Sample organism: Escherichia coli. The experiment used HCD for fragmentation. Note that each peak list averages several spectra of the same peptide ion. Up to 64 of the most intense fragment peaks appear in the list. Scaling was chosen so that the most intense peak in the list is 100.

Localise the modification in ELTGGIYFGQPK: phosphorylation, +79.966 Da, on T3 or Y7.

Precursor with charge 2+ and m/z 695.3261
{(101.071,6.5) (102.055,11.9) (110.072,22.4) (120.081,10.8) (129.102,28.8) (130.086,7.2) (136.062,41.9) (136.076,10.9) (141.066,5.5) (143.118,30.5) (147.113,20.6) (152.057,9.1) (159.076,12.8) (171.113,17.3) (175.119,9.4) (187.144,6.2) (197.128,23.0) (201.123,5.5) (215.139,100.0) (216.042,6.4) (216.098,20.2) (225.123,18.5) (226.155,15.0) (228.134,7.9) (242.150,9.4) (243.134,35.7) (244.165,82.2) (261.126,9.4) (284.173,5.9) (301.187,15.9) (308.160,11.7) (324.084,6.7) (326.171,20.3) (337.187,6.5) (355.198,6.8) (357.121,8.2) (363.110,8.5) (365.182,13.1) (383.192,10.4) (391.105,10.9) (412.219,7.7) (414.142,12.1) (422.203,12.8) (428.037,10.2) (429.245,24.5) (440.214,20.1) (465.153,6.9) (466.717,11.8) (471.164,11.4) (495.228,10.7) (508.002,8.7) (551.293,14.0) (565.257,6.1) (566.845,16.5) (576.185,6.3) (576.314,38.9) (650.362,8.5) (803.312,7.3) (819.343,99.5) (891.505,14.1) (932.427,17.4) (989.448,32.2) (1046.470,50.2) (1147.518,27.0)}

Localized to Y7: ELTGGIY[Phospho]FGQPK. The ions y6 at 819.343, y8 at 989.448 and y9 at 1046.470 fit Y7 and not T3.

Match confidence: very strong, 99%
Assigned peaks: 147.113 [y1] | 244.165 [y2] | 429.245 [y4] | 576.314 [y5] | 819.343 [y6] | 932.427 [y7] | 466.717 [y7++] | 989.448 [y8] | 495.228 [y8++] | 1046.470 [y9] | 1147.518 [y10] | 243.134 [b2] | 129.102 [y1-H2O] | 130.086 [y1-NH3] | 226.155 [y2-H2O] | 355.198 [y3-NH3] | 412.219 [y4-NH3] | 565.257 [y10-H2O++] | 225.123 [b2-H2O] | 326.171 [b3-H2O] | 383.192 [b4-H2O] | 440.214 [b5-H2O] | 102.055 [a1] | 215.139 [a2] | 141.066 [TG-H2O internal] | 143.118 [GI-CO internal] | 159.076 [TG internal] | 171.113 [GI internal] | 216.098 [TGG internal] | 228.134 [GGI internal] | 357.121 [IY[Phospho] internal] | 363.110 [Y[Phospho]F-CO internal] | 391.105 [Y[Phospho]F internal] | 414.142 [GIY[Phospho] internal] | 471.164 [GGIY[Phospho] internal] | 576.185 [Y[Phospho]FGQ internal] | 101.071 [imm(Q)] | 120.081 [imm(F)] | 136.076 [imm(Y)] | 216.042 [imm(Y(ph))]